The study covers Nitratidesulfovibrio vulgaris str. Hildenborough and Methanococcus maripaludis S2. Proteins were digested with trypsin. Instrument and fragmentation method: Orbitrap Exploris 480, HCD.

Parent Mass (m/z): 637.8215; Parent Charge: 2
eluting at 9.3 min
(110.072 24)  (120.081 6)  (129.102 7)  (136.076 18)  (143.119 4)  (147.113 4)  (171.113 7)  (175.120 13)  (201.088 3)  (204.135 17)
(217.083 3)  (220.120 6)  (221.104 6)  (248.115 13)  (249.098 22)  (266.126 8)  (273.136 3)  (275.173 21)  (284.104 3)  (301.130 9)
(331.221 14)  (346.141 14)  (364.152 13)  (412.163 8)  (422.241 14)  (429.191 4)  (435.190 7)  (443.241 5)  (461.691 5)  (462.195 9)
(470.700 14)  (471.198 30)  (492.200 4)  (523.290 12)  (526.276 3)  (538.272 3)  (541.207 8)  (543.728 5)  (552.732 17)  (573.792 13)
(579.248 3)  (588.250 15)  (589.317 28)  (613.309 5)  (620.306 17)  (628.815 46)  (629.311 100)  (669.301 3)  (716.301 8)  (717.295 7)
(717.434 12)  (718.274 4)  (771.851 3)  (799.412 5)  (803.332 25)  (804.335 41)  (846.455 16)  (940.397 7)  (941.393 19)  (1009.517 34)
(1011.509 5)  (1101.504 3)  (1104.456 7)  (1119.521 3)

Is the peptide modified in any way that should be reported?
No.

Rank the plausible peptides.
QHYEKPSVMR, probability 0.99

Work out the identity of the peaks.
Imm-H = 110.07, Imm-Y = 136.08, y1+ = 175.12, b2-H2O+ = 248.12, b2-NH3+ = 249.10, b2+ = 266.13, int(HY-CO) = 273.14, int(HY) = 301.13, b3-NH3+ = 412.16, b3+ = 429.19, b4-NH3+ = 541.21, y9++ = 573.79, y5+ = 589.32, prec-H2O++ = 628.82, prec-NH3++ = 629.31, b5-NH3+ = 669.30, y7+ = 846.46, y8+ = 1009.52

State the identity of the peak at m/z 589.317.
m/z: 589.317 | Ion: y5+ | Description: the last 5 residues (PSVMR), charge 1+